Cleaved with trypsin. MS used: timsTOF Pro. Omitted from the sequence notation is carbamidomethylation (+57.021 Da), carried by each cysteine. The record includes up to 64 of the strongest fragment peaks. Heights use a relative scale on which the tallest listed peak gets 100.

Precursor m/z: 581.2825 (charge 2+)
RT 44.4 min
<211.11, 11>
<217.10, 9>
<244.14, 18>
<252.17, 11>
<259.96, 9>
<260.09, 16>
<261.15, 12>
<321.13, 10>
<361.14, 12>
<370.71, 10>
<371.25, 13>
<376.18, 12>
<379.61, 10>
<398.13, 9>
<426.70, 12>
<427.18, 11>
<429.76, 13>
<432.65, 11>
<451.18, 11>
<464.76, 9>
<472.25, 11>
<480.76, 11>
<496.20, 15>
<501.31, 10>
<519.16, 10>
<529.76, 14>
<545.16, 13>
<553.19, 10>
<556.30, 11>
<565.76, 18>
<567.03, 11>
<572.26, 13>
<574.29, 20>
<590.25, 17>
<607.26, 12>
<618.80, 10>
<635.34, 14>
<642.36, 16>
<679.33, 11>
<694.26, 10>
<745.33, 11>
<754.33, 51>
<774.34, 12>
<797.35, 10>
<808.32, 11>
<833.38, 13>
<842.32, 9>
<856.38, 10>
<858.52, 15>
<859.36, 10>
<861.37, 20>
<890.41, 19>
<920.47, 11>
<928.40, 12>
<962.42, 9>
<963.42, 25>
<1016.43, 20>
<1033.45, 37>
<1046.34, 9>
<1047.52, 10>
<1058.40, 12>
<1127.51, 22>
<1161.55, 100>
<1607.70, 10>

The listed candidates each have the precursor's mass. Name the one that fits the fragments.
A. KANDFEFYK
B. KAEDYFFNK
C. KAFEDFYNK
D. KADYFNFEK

The answer is B.

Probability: 99%
Annotation:
m/z 261.15: y(2)
m/z 427.18: b(4)-NH3
m/z 590.25: b(5)-NH3
m/z 607.26: b(5)
m/z 754.33: b(6)
m/z 833.38: y(6)
m/z 962.42: y(7)
m/z 1016.43: y(8)-NH3
m/z 1033.45: y(8)
m/z 1161.55: precursor